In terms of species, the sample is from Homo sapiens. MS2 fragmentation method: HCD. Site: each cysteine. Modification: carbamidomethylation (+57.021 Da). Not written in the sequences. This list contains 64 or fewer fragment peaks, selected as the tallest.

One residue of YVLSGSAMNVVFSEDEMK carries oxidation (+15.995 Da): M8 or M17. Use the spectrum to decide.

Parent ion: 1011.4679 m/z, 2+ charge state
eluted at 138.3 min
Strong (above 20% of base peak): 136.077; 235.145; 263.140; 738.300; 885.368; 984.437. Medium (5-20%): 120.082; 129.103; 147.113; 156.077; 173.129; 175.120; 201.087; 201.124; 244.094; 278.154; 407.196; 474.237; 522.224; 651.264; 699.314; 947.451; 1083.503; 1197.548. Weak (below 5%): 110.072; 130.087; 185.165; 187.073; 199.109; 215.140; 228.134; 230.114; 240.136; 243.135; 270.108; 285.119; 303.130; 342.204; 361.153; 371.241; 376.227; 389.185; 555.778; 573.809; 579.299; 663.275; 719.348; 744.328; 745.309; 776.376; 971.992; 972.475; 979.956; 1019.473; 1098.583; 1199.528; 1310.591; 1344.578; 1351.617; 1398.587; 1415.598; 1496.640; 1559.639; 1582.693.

Judged by y6 at 738.300, y7 at 885.368 and y8 at 984.437, the fit is to M8 and not to M17. So it is M8: YVLSGSAM[+15.9949]NVVFSEDEMK.

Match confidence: 99%
Ions assigned:
120.08,immonium F
129.10,y1-H2O
130.09,y1-NH3
136.08,immonium Y
147.11,y1
173.13,internal LS-CO
201.12,internal LS
235.15,a2
263.14,b2
278.15,y2
303.13,internal SGSA
361.15,internal M[+15.9949]NV
376.23,b3
389.19,y3-H2O
407.20,y3
522.22,y4
651.26,y5
699.31,y12-H2O²⁺
738.30,y6
885.37,y7
984.44,y8
1083.50,y9
1197.55,y10
1344.58,y11
1351.62,y12-CH4SO
1398.59,y12-NH3